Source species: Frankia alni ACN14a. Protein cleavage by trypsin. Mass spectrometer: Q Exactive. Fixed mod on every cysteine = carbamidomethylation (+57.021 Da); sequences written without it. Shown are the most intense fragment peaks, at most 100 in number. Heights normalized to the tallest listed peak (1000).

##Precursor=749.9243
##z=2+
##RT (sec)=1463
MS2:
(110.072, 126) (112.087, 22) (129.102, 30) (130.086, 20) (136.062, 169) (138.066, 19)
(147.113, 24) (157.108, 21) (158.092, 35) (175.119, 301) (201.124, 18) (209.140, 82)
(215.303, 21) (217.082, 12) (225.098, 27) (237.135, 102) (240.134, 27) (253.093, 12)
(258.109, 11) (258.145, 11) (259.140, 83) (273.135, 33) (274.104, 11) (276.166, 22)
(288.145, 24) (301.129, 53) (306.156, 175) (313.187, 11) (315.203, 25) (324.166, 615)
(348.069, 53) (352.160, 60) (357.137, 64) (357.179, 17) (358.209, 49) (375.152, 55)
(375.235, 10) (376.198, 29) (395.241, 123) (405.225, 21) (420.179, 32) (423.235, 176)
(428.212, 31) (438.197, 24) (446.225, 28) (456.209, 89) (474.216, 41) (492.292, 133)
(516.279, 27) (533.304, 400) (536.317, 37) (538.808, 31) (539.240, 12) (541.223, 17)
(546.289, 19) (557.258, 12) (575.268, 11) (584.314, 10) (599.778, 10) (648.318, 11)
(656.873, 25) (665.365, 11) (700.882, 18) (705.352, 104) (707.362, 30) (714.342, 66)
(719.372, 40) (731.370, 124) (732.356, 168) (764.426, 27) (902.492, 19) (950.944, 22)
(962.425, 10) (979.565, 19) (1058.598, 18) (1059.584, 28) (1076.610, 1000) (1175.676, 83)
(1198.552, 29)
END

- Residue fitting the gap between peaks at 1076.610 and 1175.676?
  Peak-to-peak difference 99.066; matches valine (V), residue mass 99.068.

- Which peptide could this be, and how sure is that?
  VSHVPSKVEVYVR
Est. probability: 0.99

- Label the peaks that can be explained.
  110.072  H immonium
112.087  R-NH3 immonium
157.108  y1-H2O+
158.092  y1-NH3+
175.119  y1+
209.140  internal-HV-CO
225.098  internal-SH
237.135  internal-HV
306.156  b3-H2O+
313.187  internal-PSK
315.203  internal-SKV
324.166  b3+
395.241  a4+
405.225  b4-H2O+
423.235  b4+
536.317  y4+
538.808  y9++
656.873  y11++
665.365  y5+
764.426  y6+
979.565  y8+
1058.598  y9-H2O+
1059.584  y9-NH3+
1076.610  y9+
1175.676  y10+

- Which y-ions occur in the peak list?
  y1, y4, y5, y6, y8, y9, y10 and y11.

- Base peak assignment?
  m/z 1076.610 represents y9+, namely the last 9 residues (PSKVEVYVR), charge 1+.

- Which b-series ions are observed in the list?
  b3 and b4.